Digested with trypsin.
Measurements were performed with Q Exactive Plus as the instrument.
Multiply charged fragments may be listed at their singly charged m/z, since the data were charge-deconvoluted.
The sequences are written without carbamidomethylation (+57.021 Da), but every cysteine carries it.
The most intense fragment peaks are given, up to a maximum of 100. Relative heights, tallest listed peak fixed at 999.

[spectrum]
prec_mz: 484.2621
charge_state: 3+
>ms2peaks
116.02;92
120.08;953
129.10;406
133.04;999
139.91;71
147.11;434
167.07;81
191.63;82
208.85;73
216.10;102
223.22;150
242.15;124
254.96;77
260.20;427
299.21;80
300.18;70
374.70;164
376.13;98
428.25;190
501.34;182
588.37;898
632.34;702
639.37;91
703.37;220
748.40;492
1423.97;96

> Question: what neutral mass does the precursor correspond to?
Evaluating 3 × (m/z − 1.00728) gives 1449.764 Da.

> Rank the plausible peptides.
KAVEFGACSGAILK, probability 0.99

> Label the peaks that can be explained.
imm(C(cam)) 133.04, imm(F) 120.08, y6 588.37, b6 632.34, y7 748.40, y1 147.11, y2 260.20, y1-H2O 129.10, b7 703.37, b4 428.25, y5 501.34, y7^2 374.70, int. GAI 242.15, int. SGA 216.10